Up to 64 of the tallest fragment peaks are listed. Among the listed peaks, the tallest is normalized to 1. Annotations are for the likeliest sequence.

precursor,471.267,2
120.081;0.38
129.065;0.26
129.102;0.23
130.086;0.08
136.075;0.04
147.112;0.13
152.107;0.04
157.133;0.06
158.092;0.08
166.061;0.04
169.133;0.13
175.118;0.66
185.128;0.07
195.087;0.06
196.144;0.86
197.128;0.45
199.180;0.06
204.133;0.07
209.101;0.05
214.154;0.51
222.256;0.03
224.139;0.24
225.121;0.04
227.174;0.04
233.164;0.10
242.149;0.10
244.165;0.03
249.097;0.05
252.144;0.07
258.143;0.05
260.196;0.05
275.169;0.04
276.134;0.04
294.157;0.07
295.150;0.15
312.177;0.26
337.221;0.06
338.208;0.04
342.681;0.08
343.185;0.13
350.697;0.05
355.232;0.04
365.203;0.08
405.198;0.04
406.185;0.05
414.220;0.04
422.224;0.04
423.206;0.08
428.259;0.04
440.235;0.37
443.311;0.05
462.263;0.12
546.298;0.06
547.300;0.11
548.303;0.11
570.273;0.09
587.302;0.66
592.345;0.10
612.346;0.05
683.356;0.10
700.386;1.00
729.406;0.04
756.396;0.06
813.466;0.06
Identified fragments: [(120.081, "immonium F"), (158.092, "y1-NH3"), (175.118, "y1"), (199.180, "IL-CO internal"), (214.154, "a2"), (224.139, "b2-H2O"), (225.121, "b2-NH3"), (227.174, "IL internal"), (242.149, "b2"), (276.134, "FQ internal"), (294.157, "y4²⁺"), (295.150, "y2-NH3"), (312.177, "y2"), (337.221, "b3-H2O"), (338.208, "b3-NH3"), (350.697, "y5²⁺"), (355.232, "b3"), (422.224, "y3-H2O"), (423.206, "y3-NH3"), (440.235, "y3"), (462.263, "prec-H2O²⁺"), (570.273, "y4-NH3"), (587.302, "y4"), (612.346, "b5-H2O"), (683.356, "y5-NH3"), (700.386, "y5"), (813.466, "y6")]
ID: QILFQHR
Estimated confidence: 0.99
PTMs: none; Calculated monoisotopic mass: 940.5243 Da; Intensity explained: 58%; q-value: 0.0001; From protein: E3 UFM1-protein ligase 1 (Ufl1, Q8CCJ3); Measured neutral mass: 940.519 Da

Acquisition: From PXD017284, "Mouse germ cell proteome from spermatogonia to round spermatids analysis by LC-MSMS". This one is from Mus musculus. Sample details: material: male germ cells; fraction: fraction 5. Digested with trypsin. Mass spectrometer Q Exactive HF, fragmentation HCD.